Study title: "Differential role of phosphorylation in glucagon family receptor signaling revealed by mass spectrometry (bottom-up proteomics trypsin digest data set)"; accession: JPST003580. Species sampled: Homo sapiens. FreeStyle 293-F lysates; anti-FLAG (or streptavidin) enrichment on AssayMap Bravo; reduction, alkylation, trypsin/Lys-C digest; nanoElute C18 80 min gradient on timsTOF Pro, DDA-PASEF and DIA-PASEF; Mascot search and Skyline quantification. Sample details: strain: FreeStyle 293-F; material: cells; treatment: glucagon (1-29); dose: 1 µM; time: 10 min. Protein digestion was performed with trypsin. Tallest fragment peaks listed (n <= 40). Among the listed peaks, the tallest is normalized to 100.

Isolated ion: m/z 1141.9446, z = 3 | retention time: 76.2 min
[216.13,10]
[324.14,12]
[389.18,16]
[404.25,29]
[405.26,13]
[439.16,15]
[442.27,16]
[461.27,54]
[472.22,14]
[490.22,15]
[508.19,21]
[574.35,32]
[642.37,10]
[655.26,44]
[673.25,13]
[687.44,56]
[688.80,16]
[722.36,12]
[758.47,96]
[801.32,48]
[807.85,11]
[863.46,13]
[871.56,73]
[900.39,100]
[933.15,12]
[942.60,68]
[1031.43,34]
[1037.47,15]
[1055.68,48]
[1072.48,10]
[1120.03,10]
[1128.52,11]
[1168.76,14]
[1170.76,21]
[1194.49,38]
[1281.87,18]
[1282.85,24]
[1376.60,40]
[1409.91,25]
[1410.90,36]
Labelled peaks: 404.25 (y4), 461.27 (y5), 574.35 (y6), 687.44 (y7), 758.47 (y8), 871.56 (y9), 942.60 (y10), 1055.68 (y11), 1168.76 (y12), 1281.87 (y13), 1409.91 (y15), 439.16 (b3), 673.25 (b5), 801.32 (b6), 900.39 (b7), 1031.43 (b8), 1194.49 (b9), 216.13 (y2-H2O), 508.19 (b4-H2O), 655.26 (b5-H2O), 1376.60 (b11-H2O), 324.14 (a2), 1410.90 (y15 iso1)
Peptide matches:
- [Carbamidomethyl]-MYSSFQVMYTVGYSLSLGALLLALAILGGLSK (confidence 0.75)
- none of these (confidence 0.25)
Observed mass: 3422.812 Da